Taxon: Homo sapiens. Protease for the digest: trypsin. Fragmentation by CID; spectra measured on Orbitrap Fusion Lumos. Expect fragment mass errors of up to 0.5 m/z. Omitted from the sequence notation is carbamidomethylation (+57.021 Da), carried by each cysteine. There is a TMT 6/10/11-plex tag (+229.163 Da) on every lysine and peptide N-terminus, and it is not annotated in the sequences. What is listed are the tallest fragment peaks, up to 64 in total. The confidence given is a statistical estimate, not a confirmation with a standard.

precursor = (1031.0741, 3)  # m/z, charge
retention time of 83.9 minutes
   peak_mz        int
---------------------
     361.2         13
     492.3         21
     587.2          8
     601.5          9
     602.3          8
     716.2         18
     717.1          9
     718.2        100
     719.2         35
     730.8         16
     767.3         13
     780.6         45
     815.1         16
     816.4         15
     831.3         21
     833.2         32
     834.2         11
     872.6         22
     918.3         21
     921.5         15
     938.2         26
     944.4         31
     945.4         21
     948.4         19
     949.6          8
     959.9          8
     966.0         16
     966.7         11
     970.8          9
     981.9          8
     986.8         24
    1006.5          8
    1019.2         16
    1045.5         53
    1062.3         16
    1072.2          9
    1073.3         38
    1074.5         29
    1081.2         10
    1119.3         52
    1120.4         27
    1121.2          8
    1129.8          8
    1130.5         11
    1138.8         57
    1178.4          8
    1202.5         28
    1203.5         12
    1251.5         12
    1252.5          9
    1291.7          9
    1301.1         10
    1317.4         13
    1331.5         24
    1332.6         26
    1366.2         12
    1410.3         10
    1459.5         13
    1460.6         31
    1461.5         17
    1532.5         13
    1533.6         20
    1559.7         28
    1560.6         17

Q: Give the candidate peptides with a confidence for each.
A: EDLEDLEEEEVS(ph)DMGNDDPEMGER
Certainty: 99%

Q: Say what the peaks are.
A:
361.2 → y3
492.3 → y4
587.2 → b3
716.2 → b4
717.1 → b4 M+1
718.2 → y6
719.2 → y6 M+1
780.6 → b11^2
815.1 → b12-98^2 or y7-18
816.4 → y14^2
831.3 → b5
833.2 → y7
834.2 → y7 M+1
872.6 → b13-98^2
921.5 → b13^2
944.4 → b6
948.4 → y8
949.6 → y8 M+1
966.7 → b15-98^2
986.8 → b14^2
1006.5 → b15-18^2
1062.3 → y9
1073.3 → b7
1119.3 → y10
1120.4 → y10 M+1
1129.8 → b17^2
1138.8 → b18-98^2
1178.4 → b18-18^2
1202.5 → b8
1203.5 → b8 M+1
1251.5 → b20-98^2
1291.7 → b20-18^2
1331.5 → b9
1366.2 → b21^2
1410.3 → b23-98^2
1459.5 → b23^2
1460.6 → b10
1461.5 → b10 M+1
1532.5 → y13
1533.6 → y14-98
1559.7 → b11
1560.6 → b11 M+1

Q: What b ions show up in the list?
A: b3, b4, b5, b6, b7, b8, b9, b10, b11, b13, b14, b17, b21 and b23.

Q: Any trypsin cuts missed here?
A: Missed cleavages: none.

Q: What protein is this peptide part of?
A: U3 small nucleolar ribonucleoprotein protein MPP10 (MPHOSPH10, O00566), residues 128 to 151.